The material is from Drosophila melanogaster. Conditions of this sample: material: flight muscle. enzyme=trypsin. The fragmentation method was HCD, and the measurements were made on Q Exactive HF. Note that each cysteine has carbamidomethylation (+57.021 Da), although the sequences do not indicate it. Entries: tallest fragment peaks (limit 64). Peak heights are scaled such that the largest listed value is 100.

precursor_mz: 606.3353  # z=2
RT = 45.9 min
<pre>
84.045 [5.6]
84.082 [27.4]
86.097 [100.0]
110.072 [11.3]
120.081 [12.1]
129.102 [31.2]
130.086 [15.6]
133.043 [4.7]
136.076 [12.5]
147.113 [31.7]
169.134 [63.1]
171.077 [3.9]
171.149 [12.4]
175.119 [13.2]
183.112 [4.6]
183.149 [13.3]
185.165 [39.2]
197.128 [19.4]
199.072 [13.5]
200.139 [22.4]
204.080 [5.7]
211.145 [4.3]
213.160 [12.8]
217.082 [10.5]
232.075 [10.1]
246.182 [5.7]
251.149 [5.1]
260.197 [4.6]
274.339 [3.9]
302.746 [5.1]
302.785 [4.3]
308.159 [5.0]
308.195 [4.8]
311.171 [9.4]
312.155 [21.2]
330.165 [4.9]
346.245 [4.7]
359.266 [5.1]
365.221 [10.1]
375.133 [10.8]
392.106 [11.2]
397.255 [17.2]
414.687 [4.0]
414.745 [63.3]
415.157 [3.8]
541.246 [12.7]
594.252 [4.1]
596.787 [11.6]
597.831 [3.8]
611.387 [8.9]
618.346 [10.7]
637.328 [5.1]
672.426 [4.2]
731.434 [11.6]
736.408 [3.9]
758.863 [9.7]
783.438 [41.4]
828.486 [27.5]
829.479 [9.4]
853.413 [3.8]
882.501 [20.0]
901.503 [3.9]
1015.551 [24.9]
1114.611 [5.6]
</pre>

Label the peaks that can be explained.
y1 +K 147.113
y2 +L 260.197
y3 +H 397.255
y5 +TI 611.387
y7 +GD 783.438
y8 +V 882.501
b2 +ES 217.082
b3 +I 330.165
y1-H2O 129.102
y1-NH3 130.086
b2-H2O 199.072
b3-H2O 312.155
immonium E-H2O 84.045
immonium K-NH3 84.082
immonium L/I 86.097
immonium H 110.072

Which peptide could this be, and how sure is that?
ESIVGDTIHLK
Confidence: 99%
Other candidates: none close